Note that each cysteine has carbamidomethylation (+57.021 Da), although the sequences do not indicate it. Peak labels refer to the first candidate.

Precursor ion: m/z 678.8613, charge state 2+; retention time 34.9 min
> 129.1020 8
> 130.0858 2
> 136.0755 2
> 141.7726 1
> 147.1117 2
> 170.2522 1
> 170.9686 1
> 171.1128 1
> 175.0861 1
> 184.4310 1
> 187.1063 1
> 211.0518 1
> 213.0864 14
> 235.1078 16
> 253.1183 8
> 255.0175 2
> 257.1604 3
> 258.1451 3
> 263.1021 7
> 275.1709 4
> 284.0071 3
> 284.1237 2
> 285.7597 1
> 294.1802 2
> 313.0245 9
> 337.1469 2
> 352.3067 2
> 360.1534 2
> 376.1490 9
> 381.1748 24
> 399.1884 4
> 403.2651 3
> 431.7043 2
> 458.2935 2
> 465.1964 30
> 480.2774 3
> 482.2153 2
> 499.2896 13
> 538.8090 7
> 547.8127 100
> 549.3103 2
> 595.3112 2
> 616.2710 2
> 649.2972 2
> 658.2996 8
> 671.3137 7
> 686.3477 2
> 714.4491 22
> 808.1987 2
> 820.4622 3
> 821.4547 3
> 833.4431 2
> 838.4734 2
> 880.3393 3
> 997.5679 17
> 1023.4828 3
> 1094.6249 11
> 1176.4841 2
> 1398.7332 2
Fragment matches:
147.1117 y1
275.1709 y2
403.2651 y3
714.4491 y6
997.5679 y9
499.2896 y9^2
1094.6249 y10
547.8127 y10^2
263.1021 b2
360.1534 b3
129.1020 y1-18
130.0858 y1-17
257.1604 y2-18
258.1451 y2-17
538.8090 y10-18^2
235.1078 a2
213.0864 int DP
284.1237 int PAD
381.1748 int PPAD
595.3112 int PADPTI
Leading candidate: DFPPADPTIKQK 99%
PTMs: none | Elemental formula: C62H97N15O19 | Calculated mass: 1355.7085 Da | Error: -0.3 ppm | Intensity explained: 66% | Backbone bonds with an ion: 6 of 11 | Source protein: Glutathione S-transferase theta-1 (GSTT1, P30711) | Precursor neutral mass: 1355.708 Da | Order not shown by the fragments: D1-F2, P4-D6, P7-I9

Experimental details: Sample species: Homo sapiens. The protein sample was treated with trypsin for digestion. Note that fragmentation was by HCD.